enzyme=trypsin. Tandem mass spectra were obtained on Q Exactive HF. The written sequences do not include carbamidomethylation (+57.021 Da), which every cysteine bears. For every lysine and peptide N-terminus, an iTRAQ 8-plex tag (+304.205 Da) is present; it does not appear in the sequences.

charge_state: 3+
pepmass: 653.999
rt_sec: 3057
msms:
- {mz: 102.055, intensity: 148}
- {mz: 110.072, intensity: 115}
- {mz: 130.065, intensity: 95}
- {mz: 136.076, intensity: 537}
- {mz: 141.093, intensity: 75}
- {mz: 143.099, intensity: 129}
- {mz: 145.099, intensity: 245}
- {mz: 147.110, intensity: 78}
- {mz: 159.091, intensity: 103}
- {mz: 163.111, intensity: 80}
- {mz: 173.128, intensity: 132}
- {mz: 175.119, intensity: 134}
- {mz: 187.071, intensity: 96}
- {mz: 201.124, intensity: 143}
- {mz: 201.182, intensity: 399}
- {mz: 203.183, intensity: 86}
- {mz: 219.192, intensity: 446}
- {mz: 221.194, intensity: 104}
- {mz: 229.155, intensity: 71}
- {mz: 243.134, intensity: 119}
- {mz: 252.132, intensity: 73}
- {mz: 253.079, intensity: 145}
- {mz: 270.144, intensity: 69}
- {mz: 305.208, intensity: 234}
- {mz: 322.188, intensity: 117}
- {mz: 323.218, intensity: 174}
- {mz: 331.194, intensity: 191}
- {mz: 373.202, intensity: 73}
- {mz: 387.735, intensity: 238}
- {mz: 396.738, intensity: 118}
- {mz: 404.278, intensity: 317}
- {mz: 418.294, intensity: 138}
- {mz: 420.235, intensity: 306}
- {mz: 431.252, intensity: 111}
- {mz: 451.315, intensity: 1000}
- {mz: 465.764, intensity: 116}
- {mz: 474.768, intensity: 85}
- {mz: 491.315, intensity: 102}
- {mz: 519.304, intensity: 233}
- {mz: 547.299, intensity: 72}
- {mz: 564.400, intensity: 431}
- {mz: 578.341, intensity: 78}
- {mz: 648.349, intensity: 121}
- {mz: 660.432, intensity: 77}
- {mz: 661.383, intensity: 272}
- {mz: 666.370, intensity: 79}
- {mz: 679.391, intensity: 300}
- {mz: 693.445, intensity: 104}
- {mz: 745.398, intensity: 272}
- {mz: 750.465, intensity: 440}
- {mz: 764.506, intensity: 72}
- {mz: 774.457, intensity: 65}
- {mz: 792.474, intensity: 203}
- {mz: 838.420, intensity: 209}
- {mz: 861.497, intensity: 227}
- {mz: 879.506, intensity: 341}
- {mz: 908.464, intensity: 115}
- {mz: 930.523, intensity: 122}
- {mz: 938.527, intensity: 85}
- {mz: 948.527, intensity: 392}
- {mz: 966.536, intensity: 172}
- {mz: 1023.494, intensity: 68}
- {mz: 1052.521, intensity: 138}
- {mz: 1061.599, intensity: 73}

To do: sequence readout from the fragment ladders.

The neutral mass of the precursor (m/z 653.999, 3+) is 1958.975 Da.

y series, C-terminal residue first, counted from water plus a proton (19.018):
y1 175.119: +156.101 = R
y ion 547.299: +372.180 = a stretch of undetermined residues
y ion 648.349: +101.050 = T
y ion 745.398: +97.049 = P
y ion 908.464: +163.066 = Y
y ion 1023.494: +115.030 = D
Delta (MH+ - last y): 936.49 = a stretch of undetermined residues

b series (read from the N-terminus; start 1.007, a proton):
b1 420.235: +419.228 = D with the terminal +304.21
b2 519.304: +99.069 = V
b3 666.370: +147.066 = F
b5 838.420: +172.050 = possibly D + G
b7 1052.521: +214.101 = possibly D + V

Joining the ladders at b 838.420 and y 1023.494: 99.08 = V

These singly charged ions give only part of the sequence: DVF<gap 172.050>VDYPT<gap 372.180>R.

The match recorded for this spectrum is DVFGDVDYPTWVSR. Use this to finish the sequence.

GD weighs 172.048, for the gap of 172.050.
WVS weighs 372.180, for the gap of 372.180.
Whole peptide: calculated 1958.968 Da, measured 1958.975.

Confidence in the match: 0.99
Peak assignments: 175.119 y1 | 547.299 y4 | 648.349 y5 | 745.398 y6 | 373.202 y6^2 | 908.464 y7 | 1023.494 y8 | 420.235 b1 | 519.304 b2 | 666.370 b3 | 838.420 b5 | 1052.521 b7 | 491.315 a2 | 136.076 imm. Y | 159.091 imm. W
Likely also present: VSSTLSSLEGELK, 3+, precursor 653.38. Ions: 451.315 y1 | 564.400 y2 | 578.341 b3 | 679.391 b4 | 693.445 y3 | 750.465 y4 | 792.474 b5 | 879.506 b6 | 966.536 b7